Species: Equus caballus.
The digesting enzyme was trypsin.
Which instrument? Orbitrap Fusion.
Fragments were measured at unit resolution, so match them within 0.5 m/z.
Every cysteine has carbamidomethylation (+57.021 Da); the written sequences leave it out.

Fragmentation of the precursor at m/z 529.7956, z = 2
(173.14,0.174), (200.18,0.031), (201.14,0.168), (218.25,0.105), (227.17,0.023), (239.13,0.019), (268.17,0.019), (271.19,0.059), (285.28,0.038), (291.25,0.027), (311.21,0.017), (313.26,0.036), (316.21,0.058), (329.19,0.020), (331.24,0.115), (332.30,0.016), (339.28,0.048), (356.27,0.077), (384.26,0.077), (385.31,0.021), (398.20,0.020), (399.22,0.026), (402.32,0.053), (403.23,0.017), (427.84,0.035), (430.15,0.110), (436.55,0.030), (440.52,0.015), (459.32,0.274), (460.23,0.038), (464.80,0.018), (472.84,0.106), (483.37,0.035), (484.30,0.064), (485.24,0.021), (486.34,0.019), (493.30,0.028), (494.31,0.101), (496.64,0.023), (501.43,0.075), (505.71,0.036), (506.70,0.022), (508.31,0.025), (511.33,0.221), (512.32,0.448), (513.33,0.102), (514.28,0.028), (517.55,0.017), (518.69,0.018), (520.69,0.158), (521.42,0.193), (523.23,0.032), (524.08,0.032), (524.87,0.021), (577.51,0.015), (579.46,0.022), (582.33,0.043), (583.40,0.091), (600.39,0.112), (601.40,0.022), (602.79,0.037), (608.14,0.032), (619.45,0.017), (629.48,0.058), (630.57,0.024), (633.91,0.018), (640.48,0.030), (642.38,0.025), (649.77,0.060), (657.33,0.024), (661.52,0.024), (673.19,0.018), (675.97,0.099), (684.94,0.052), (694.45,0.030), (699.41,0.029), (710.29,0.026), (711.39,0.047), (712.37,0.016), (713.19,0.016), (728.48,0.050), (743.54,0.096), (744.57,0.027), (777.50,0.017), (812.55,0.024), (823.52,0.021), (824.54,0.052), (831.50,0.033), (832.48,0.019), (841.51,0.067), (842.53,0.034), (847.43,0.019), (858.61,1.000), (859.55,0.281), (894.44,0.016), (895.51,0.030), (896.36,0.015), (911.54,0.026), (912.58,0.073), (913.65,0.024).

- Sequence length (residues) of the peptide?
  The peptide has 11 residues.

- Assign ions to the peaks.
  a2: 173.14
y2-18: 200.18
b2: 201.14
y2: 218.25
y3-18: 313.26
b3: 316.21
y3: 331.24
b4 or y9(2+): 430.15
y5: 459.32
y5+i: 460.23
b5-18: 511.33
b5-17: 512.32
prec-18(2+): 520.69
b6-18: 582.33
b6-17: 583.40
b6: 600.39
b6+i: 601.40
y7: 629.48
y7+i: 630.57
b7: 657.33
b8-17: 711.39
b8-17+i: 712.37
b8: 728.48
y8: 743.54
y8+i: 744.57
b9-18: 823.52
b9-17: 824.54
y9: 858.61
y9+i: 859.55
b10-17: 895.51
b10-17+i: 896.36
b10: 912.58
b10+i: 913.65

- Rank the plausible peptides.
  SIDNVAGALAK (99%)